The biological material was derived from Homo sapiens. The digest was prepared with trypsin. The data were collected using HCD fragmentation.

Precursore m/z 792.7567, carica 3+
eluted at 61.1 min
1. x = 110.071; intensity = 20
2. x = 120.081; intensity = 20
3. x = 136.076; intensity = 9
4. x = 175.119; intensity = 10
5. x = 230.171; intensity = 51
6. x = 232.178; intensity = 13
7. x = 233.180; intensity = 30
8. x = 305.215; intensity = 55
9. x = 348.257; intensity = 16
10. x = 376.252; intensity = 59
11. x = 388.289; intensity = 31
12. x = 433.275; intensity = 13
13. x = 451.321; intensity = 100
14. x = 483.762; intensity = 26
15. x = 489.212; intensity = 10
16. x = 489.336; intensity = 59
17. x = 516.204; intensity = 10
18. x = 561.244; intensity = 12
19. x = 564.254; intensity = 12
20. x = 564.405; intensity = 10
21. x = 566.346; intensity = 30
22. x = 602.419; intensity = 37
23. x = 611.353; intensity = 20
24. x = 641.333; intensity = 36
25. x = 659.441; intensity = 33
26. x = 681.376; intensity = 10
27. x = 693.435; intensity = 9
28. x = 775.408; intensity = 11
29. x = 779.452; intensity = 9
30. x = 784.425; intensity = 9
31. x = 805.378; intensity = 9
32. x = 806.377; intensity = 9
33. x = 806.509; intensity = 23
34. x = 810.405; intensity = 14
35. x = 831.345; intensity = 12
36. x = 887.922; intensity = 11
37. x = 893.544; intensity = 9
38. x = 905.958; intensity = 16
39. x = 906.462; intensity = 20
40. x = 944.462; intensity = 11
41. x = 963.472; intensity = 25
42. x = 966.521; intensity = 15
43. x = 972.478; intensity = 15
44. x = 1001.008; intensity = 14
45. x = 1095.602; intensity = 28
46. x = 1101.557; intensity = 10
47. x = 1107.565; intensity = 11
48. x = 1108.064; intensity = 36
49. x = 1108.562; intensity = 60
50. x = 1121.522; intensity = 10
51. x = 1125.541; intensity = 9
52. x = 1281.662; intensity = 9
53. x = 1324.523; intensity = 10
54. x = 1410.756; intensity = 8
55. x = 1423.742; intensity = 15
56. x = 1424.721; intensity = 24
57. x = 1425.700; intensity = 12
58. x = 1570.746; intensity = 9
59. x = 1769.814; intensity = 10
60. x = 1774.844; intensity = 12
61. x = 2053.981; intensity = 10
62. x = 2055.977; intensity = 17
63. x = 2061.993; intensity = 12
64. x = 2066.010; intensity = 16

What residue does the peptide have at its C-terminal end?
Lysine [K].

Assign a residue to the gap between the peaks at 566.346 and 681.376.
The spacing of 115.030 matches aspartate (D), whose residue mass is 115.027.

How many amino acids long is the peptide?
16 amino acid residues.

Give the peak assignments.
451.321,y1 +K[TMTpro]
566.346,y2 +D
681.376,y3 +D
966.521,y5 +RE
483.762,y5^2
1281.662,y8 +VTD
641.333,y8^2
1570.746,y11 +SSD
1774.844,y13 +GF
887.922,y13^2
944.462,y14^2 +L
1001.008,y15^2 +L
376.252,b1 +[TMTpro]-A
489.336,b2 +L
602.419,b3 +L
659.441,b4 +G
806.509,b5 +F
893.544,b6 +S
1095.602,b8 +SD
1410.756,b11 +VTD
905.958,b14^2 +RED
963.472,b15^2 +D
775.408,b12-17^2
348.257,a1
516.204,DRED internal
120.081,immonium F
305.215,cleaved tag
906.462,b14^2 iso1

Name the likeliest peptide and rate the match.
1. [TMTpro]-ALLGFSSDVTDREDDK[TMTpro] (confidence 99%)

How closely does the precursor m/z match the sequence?
Referenced to the computed m/z of 792.7561, the error is +0.7 ppm.

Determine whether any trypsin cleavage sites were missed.
1 skipped, after R12.